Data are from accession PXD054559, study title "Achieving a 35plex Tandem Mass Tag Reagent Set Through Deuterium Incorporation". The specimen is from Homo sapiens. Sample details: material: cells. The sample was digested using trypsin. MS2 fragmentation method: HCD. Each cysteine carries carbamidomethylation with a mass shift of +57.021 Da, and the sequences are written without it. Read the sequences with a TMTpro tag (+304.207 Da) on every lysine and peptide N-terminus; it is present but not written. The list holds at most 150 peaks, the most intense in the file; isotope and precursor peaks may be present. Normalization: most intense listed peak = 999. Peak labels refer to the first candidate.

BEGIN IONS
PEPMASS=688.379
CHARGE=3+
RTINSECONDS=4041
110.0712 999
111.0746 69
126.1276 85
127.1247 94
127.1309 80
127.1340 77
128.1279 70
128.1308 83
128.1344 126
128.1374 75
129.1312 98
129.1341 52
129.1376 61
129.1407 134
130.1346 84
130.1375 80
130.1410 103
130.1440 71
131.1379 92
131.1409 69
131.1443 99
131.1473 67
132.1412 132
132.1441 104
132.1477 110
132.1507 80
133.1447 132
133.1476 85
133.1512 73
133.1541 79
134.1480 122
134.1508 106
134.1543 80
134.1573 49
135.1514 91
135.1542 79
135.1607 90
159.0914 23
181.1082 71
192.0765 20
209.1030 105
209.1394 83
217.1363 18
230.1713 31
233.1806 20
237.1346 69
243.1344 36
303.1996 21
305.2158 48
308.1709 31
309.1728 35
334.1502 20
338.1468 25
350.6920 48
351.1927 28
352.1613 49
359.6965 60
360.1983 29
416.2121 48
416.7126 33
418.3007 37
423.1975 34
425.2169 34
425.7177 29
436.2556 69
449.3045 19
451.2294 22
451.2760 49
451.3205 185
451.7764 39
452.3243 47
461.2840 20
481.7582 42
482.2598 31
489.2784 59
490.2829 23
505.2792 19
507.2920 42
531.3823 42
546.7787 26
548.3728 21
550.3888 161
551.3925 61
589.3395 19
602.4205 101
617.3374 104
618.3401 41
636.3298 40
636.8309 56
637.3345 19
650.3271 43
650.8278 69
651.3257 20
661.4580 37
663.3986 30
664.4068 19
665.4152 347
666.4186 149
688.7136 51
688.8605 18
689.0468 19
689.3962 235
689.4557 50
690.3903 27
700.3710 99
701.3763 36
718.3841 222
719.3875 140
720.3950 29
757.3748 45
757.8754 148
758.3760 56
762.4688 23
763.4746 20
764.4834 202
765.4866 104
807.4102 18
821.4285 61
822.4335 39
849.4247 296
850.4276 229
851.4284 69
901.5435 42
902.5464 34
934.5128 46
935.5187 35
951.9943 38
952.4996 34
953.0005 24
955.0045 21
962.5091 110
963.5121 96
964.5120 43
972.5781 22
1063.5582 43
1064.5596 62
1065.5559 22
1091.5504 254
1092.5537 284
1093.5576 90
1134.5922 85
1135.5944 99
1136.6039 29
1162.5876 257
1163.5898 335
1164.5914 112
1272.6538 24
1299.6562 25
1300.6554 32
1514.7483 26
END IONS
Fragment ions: 451.3205 (y1 +K), 550.3888 (y2 +V), 665.4152 (y3 +D), 764.4834 (y4 +V), 901.5435 (y5 +H), 451.2760 (y5 2+), 972.5781 (y6 +A), 507.2920 (b1 +W[+15.9949]), 718.3841 (b3 +QT[-18.0106]), 849.4247 (b4 +M), 962.5091 (b5 +I), 1091.5504 (b6 +E), 1162.5876 (b7 +A), 1299.6562 (b8 +H), 650.3271 (b8 2+), 757.3748 (b10 2+ +VD), 617.3374 (b2-H2O), 700.3710 (b3-H2O), 690.3903 (a3), 821.4285 (a4), 934.5128 (a5), 1063.5582 (a6), 1134.5922 (a7), 181.1082 (internal-AH-CO), 209.1030 (internal-AH), 209.1394 (internal-HV-CO), 237.1346 (internal-HV), 243.1344 (internal-IE), 308.1709 (internal-AHV), 338.1468 (internal-EAH), 352.1613 (internal-HVD), 423.1975 (internal-AHVD), 451.2294 (internal-IEAH), 110.0712 (H immonium), 159.0914 (W immonium), 305.2158 (tag ion), 126.1276 (tag reporter), 127.1247 (tag reporter), 127.1309 (tag reporter), 127.1340 (tag reporter), 128.1279 (tag reporter), 128.1308 (tag reporter), 128.1344 (tag reporter), 128.1374 (tag reporter), 129.1312 (tag reporter), 129.1341 (tag reporter), 129.1376 (tag reporter), 129.1407 (tag reporter), 130.1346 (tag reporter), 130.1375 (tag reporter), 130.1410 (tag reporter), 130.1440 (tag reporter), 131.1379 (tag reporter), 131.1409 (tag reporter), 131.1443 (tag reporter), 131.1473 (tag reporter), 132.1412 (tag reporter), 132.1441 (tag reporter), 132.1477 (tag reporter), 132.1507 (tag reporter), 133.1447 (tag reporter), 133.1476 (tag reporter), 133.1512 (tag reporter), 133.1541 (tag reporter), 134.1480 (tag reporter), 134.1508 (tag reporter), 134.1543 (tag reporter), 134.1573 (tag reporter), 135.1514 (tag reporter), 135.1542 (tag reporter), 135.1607 (tag reporter), 111.0746 (H immonium iso1), 451.7764 (y5 2+ iso1), 452.3243 (y1 iso1), 551.3925 (y2 iso1), 618.3401 (b2-H2O iso1), 666.4186 (y3 iso1), 701.3763 (b3-H2O iso1), 719.3875 (b3 iso1), 720.3950 (b3 iso2), 765.4866 (y4 iso1), 822.4335 (a4 iso1), 850.4276 (b4 iso1), 851.4284 (b4 iso2), 902.5464 (y5 iso1), 935.5187 (a5 iso1), 963.5121 (b5 iso1), 964.5120 (b5 iso2), 1092.5537 (b6 iso1), 1093.5576 (b6 iso2), 1135.5944 (a7 iso1), 1136.6039 (a7 iso2), 1163.5898 (b7 iso1), 1164.5914 (b7 iso2), 1300.6554 (b8 iso1)
Candidate: W[+15.9949]QT[-18.0106]MIEAHVDVK
Estimated confidence: 90%
Lower-ranked matches: none found
PTMs: oxidation on W1 and dehydration on T3
Monoisotopic mass: 2062.1167 Da
Intensity explained: 82%
Source protein: Small ribosomal subunit protein eS1 (RPS3A, P61247)
Neutral mass: 2062.115 Da
Order not shown by the fragments: Q2-T3